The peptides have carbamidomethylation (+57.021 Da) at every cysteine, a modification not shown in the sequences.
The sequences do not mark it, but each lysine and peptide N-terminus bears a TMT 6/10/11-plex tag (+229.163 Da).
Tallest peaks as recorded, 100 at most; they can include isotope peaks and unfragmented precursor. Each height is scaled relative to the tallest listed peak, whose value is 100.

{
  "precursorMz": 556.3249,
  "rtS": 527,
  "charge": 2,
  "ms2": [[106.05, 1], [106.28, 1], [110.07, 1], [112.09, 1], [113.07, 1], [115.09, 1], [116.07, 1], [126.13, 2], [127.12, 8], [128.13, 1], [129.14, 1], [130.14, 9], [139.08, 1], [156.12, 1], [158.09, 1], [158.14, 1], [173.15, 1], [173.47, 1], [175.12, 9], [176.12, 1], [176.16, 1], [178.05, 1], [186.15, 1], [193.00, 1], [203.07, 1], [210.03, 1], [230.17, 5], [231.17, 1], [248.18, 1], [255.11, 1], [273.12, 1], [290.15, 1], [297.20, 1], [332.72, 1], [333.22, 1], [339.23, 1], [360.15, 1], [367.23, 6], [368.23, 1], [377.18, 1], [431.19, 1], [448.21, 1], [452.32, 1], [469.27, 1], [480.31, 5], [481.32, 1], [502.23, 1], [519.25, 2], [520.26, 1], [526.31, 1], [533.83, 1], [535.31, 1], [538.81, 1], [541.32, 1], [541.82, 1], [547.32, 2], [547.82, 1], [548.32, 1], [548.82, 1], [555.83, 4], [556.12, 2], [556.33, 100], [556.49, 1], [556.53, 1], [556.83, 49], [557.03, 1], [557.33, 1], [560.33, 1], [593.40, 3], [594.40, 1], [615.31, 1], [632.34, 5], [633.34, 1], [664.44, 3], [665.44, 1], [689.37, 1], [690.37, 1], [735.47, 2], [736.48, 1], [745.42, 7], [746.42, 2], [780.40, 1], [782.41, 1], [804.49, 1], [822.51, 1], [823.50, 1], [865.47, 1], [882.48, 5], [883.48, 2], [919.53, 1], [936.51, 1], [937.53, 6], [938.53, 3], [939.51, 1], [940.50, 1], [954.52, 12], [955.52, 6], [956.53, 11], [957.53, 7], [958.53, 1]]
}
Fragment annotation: 175.12 [y1] | 290.15 [y2] | 377.18 [y3] | 448.21 [y4] | 519.25 [y5] | 632.34 [y6] | 745.42 [y7] | 367.23 [b1] | 480.31 [b2] | 593.40 [b3] | 664.44 [b4] | 332.72 [b4^2] | 735.47 [b5] | 822.51 [b6] | 937.53 [b7] | 469.27 [b7^2] | 158.09 [y1-17] | 273.12 [y2-17] | 360.15 [y3-17] | 431.19 [y4-17] | 502.23 [y5-17] | 615.31 [y6-17] | 804.49 [b6-18] | 919.53 [b7-18] | 339.23 [a1] | 452.32 [a2] | 547.32 [precursor-18^2] | 547.82 [precursor-17^2] | 556.33 [precursor^2] | 203.07 [internal SD] | 110.07 [H immonium] | 112.09 [R-17 immonium] | 230.17 [cleaved tag] | 126.13 [reporter ion] | 127.12 [reporter ion] | 128.13 [reporter ion] | 129.14 [reporter ion] | 130.14 [reporter ion] | 176.12 [y1 M+1] | 231.17 [cleaved tag M+1] | 333.22 [b4^2 M+1] | 368.23 [b1 M+1] | 481.32 [b2 M+1] | 520.26 [y5 M+1] | 548.32 [precursor-17^2 M+1] | 548.82 [precursor-17^2 M+2] | 556.83 [precursor^2 M+1] | 557.33 [precursor^2 M+2] | 594.40 [b3 M+1] | 633.34 [y6 M+1] | 665.44 [b4 M+1] | 736.48 [b5 M+1] | 746.42 [y7 M+1] | 938.53 [b7 M+1]
First choice: HILAASDR
How sure: almost certain
Lower-ranked matches: none
Modified residues: only the fixed ones; Monoisotopic mass: 1110.6348 Da; Share of listed intensity explained: 80%; Bonds covered: 7 of 7; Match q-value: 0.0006; From protein: Peptidase M11 gametolysin domain-containing protein (CHLRE_14g625850v5, A0A2K3CYA7); Protein positions: 47-54; Species: Chlamydomonas reinhardtii

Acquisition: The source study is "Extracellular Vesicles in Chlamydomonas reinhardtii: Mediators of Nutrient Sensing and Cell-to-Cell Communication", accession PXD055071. Species: Chlamydomonas reinhardtii. Conditions of this sample: material: extracellular vesicles from culture medium. The digest was prepared with trypsin. How were the spectra acquired? On Orbitrap Fusion, using HCD.